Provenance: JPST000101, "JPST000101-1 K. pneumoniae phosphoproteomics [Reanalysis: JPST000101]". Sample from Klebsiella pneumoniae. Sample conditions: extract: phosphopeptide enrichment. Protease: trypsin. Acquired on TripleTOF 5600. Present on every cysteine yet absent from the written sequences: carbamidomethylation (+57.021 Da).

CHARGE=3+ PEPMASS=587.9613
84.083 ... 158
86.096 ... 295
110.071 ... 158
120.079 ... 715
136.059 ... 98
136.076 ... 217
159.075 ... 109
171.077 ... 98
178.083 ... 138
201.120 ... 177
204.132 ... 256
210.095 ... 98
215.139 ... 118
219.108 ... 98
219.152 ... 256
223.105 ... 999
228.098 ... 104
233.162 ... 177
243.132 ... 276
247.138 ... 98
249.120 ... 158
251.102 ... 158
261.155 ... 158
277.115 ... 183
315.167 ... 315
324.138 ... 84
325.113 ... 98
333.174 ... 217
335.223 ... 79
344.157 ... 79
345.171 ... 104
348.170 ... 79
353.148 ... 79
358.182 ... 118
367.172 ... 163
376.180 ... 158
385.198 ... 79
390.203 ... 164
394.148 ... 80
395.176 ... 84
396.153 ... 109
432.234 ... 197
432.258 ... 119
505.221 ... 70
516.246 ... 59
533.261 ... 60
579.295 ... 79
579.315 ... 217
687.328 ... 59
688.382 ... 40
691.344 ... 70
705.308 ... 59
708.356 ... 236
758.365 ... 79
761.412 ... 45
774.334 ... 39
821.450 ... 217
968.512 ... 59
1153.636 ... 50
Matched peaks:
- 204.132: y2 +GK
- 333.174: y3 +E
- 579.315: y5 +FV
- 708.356: y6 +E
- 821.450: y7 +L
- 968.512: y8 +F
- 251.102: b2 +SY
- 315.167: y3-H2O
- 691.344: y14-NH3^2
- 705.308: b8-H2O
- 223.105: a2
- 159.075: TG internal
- 215.139: LE-CO internal
- 243.132: LE internal
- 390.203: FLE internal
- 86.096: imm. L/I
- 120.079: imm. F
- 136.076: imm. Y
ID: SYISTGGGAFLEFVEGK
Probability: 90%
Mods: none | Molecular formula: C81H120N18O26 | Monoisotopic mass: 1760.8621 Da | Matched intensity: 51% | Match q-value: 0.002 | Measured neutral mass: 1760.862 Da | Order not fixed by the main ion series: S1-Y2, I3-A9, F13-V14, G16-K17